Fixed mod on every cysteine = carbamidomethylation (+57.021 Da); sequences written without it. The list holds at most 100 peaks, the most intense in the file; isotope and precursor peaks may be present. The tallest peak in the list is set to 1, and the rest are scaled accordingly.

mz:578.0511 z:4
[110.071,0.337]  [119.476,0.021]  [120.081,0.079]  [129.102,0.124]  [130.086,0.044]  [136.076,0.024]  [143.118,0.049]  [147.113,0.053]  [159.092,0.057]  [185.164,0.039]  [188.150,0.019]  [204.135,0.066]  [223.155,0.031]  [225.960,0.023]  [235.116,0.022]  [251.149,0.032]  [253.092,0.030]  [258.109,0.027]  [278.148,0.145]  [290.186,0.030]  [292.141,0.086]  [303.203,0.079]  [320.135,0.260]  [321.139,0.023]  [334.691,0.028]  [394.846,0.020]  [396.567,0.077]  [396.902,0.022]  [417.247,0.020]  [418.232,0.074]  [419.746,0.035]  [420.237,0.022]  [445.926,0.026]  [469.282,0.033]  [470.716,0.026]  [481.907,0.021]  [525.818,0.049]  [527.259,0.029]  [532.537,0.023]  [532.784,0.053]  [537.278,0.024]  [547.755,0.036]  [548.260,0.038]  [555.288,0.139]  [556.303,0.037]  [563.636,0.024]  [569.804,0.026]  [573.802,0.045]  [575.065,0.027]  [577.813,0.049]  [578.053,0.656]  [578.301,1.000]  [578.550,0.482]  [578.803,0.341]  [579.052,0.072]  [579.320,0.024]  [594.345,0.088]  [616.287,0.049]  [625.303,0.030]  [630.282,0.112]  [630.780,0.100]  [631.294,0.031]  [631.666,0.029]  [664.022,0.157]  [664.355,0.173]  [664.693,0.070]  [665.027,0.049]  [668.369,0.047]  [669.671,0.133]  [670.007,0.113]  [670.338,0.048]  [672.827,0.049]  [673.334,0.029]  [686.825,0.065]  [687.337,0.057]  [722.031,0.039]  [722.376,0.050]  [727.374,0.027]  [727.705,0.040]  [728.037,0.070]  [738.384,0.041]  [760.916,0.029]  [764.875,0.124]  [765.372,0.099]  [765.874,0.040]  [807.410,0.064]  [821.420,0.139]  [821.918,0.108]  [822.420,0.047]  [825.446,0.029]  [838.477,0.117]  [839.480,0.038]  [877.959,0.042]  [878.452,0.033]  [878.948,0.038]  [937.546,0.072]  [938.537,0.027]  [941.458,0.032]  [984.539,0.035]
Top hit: (pyro)-QAHPDKEWFHLVGLIHDVGK, 99%
Precursor mass error: +0.0 ppm; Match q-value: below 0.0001; Neutral mass: 2308.175 Da
What each peak is: 147.113 = y(1) +K; 204.135 = y(2) +G; 303.203 = y(3) +V; 418.232 = y(4) +D; 555.288 = y(5) +H; 278.148 = y(5)^2+; 668.369 = y(6) +I; 334.691 = y(6)^2+; 838.477 = y(8) +GL; 419.746 = y(8)^2+; 937.546 = y(9) +V; 469.282 = y(9)^2+; 525.818 = y(10)^2+ +L; 594.345 = y(11)^2+ +H; 396.567 = y(11)^3+; 760.916 = y(13)^2+ +WF; 825.446 = y(14)^2+ +E; 631.666 = y(16)^3+ +DK; 664.022 = y(17)^3+ +P; 532.537 = y(18)^4+ +H; 320.135 = b(3) +(pyro)-QAH; 630.282 = b(10)^2+; 686.825 = b(11)^2+ +L; 764.875 = b(13)^2+ +VG; 821.420 = b(14)^2+ +L; 877.959 = b(15)^2+ +I; 669.671 = b(17)^3+ +HD; 129.102 = y(1)-H2O; 130.086 = y(1)-NH3; 537.278 = y(5)-H2O; 292.141 = a(3); 573.802 = precursor-NH3^4+; 578.053 = precursor^4+; 223.155 = int HL-CO; 251.149 = int HL; 253.092 = int HD; 110.071 = immonium H; 120.081 = immonium F; 159.092 = immonium W; 321.139 = b(3) isotope; 396.902 = y(11)^3+ isotope; 532.784 = y(18)^4+ isotope; 578.301 = precursor^4+ isotope; 578.550 = precursor^4+ 2nd isotope; 578.803 = precursor^4+ 3rd isotope; 630.780 = b(10)^2+ isotope; 664.355 = y(17)^3+ isotope; 664.693 = y(17)^3+ 2nd isotope; 665.027 = y(17)^3+ 3rd isotope; 670.007 = b(17)^3+ isotope; 670.338 = b(17)^3+ 2nd isotope; 765.372 = b(13)^2+ isotope; 765.874 = b(13)^2+ 2nd isotope; 821.918 = b(14)^2+ isotope; 822.420 = b(14)^2+ 2nd isotope; 839.480 = y(8) isotope

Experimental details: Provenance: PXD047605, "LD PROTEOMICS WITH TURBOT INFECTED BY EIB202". The sample originates from Scophthalmus maximus. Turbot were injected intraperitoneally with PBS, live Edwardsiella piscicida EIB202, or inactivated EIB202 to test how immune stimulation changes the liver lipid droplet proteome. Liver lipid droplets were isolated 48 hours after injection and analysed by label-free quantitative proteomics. The sample: material: liver lipid droplets; time: 48 hours post-injection; treatment: PBS injection (control). Proteins were subjected to digestion with trypsin. Setup: Q Exactive HF, HCD.